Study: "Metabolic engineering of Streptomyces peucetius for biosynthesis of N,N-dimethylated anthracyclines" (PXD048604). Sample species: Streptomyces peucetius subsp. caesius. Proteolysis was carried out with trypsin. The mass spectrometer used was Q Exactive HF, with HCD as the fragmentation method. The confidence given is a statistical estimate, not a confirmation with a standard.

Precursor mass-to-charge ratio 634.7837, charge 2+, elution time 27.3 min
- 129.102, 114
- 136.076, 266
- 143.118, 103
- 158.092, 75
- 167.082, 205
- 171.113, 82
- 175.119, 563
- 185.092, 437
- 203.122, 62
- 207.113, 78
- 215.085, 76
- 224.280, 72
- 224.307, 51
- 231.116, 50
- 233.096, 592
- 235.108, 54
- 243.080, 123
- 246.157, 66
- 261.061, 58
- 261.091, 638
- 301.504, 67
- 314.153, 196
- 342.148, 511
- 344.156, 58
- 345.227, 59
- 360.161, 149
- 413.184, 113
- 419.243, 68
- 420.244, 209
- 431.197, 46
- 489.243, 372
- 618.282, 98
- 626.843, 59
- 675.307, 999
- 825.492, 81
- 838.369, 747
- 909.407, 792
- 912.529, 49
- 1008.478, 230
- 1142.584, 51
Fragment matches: {"136.076": "immonium Y", "143.118": "internal-VA-28", "158.092": "y1-17", "171.113": "internal-VA", "175.119": "y1", "203.122": "internal-MV-28", "207.113": "internal-AY-28", "231.116": "internal-MV", "233.096": "a2", "235.108": "internal-AY", "243.080": "b2-18", "261.091": "b2", "342.148": "b3-18", "344.156": "y3-17", "360.161": "b3", "413.184": "b4-18", "431.197": "b4", "489.243": "y5", "618.282": "y6", "675.307": "y7", "838.369": "y8", "909.407": "y9", "1008.478": "y10"}
Suggested sequence: EMVAYGEGAADR - 99%
Mods: none; Formula: C52H81N15O20S; Intensity explained: 78%; Bonds covered: 7 of 11; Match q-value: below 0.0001; Observed mass: 1267.553 Da